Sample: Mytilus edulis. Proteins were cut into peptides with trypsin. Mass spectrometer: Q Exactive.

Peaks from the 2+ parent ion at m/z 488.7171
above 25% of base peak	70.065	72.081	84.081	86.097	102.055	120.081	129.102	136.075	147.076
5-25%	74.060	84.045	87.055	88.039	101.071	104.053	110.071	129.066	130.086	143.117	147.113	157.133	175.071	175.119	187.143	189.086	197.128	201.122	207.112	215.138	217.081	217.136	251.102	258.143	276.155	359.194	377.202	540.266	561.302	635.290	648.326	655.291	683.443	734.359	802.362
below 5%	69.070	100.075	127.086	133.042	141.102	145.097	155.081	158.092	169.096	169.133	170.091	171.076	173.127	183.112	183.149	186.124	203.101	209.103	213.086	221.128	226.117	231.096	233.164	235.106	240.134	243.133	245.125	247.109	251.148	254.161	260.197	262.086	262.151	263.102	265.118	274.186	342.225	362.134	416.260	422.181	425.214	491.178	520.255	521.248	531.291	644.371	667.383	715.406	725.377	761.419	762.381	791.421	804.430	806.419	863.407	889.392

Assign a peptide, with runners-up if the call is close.
1. SSFDYTEK [near certain]

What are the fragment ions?
120.081 = imm(F); 129.102 = y1-H2O; 84.081 = imm(K-NH3); 136.075 = imm(Y); 102.055 = imm(E); 147.076 = a2; 147.113 = y1; 655.291 = y5; 84.045 = imm(E-H2O); 130.086 = y1-NH3; 540.266 = y4; 377.202 = y3; 802.362 = y6; 74.060 = imm(T); 175.071 = b2; 258.143 = y2-H2O; 359.194 = y3-H2O; 276.155 = y2; 88.039 = imm(D); 889.392 = y7

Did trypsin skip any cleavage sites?
No.

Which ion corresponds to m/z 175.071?
It is b2 at m/z 175.071: the first 2 residues (SS), charge 1+.

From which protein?
KDM8 (MEDL_62043, A0A8S3V204), residues 222 to 229.